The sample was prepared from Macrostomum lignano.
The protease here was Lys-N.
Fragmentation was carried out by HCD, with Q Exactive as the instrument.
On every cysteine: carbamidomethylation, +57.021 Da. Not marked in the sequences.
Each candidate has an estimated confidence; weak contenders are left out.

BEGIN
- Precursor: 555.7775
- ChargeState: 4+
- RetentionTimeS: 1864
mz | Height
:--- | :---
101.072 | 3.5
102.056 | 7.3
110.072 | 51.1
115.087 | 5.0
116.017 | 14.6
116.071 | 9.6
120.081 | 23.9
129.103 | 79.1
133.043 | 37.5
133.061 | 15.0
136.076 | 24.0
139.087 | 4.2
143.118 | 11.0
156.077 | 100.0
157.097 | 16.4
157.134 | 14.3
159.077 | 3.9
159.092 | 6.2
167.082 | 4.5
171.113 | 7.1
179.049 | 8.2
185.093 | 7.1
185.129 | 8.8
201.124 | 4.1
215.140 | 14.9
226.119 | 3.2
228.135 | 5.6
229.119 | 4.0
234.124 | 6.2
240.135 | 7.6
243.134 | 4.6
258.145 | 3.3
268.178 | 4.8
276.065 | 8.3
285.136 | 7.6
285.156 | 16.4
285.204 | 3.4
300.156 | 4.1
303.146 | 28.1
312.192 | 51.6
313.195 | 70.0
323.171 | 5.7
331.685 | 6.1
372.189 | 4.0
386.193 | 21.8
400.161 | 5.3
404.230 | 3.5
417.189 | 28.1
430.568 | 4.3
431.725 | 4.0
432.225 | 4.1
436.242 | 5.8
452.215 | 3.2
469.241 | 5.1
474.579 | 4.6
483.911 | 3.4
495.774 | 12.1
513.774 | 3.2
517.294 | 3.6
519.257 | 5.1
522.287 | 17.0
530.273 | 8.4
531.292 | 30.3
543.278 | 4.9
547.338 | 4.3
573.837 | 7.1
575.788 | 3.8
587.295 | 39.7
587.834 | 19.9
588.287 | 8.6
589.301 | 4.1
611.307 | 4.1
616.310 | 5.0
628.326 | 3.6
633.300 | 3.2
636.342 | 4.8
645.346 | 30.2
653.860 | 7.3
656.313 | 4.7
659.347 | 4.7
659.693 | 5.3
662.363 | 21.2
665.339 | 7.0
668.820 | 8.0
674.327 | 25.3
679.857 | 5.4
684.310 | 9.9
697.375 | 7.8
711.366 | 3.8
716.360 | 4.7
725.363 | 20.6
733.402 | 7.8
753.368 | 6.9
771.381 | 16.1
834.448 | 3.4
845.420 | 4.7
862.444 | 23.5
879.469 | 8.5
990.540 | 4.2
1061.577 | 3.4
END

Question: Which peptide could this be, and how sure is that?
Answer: KRVYDAEKAIDCPSGINFH, confident, 99%

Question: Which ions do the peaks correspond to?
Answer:
mz,ion
156.077,y(1)
303.146,y(2)
417.189,y(3)
530.273,y(4)
587.295,y(5)
674.327,y(6)
771.381,y(7)
386.193,y(7)^2
285.204,b(2)
547.338,b(4)
662.363,b(5)
331.685,b(5)^2
733.402,b(6)
862.444,b(7)
431.725,b(7)^2
990.540,b(8)
495.774,b(8)^2
1061.577,b(9)
531.292,b(9)^2
587.834,b(10)^2
645.346,b(11)^2
430.568,b(11)^3
725.363,b(12)^2
483.911,b(12)^3
285.136,y(2)-H2O
400.161,y(3)-NH3
656.313,y(6)-H2O
753.368,y(7)-H2O
268.178,b(2)-NH3
323.171,b(5)-NH3^2
845.420,b(7)-NH3
522.287,b(9)-H2O^2
636.342,b(11)-H2O^2
834.448,a(7)
143.118,GI-CO internal
157.097,PS-CO internal
157.134,AI-CO internal
167.082,PS-H2O internal
171.113,GI internal
185.093,PS internal
185.129,AI internal
201.124,ID-CO internal
228.135,IN internal
229.119,ID internal
240.135,EK-H2O internal
258.145,EK internal
276.065,DC internal
285.156,GIN internal
300.156,AID internal
372.189,SGIN internal
432.225,GINF internal
469.241,PSGIN internal
616.310,PSGINF internal
102.056,imm. E
110.072,imm. H
120.081,imm. F
133.043,imm. C(cam)
136.076,imm. Y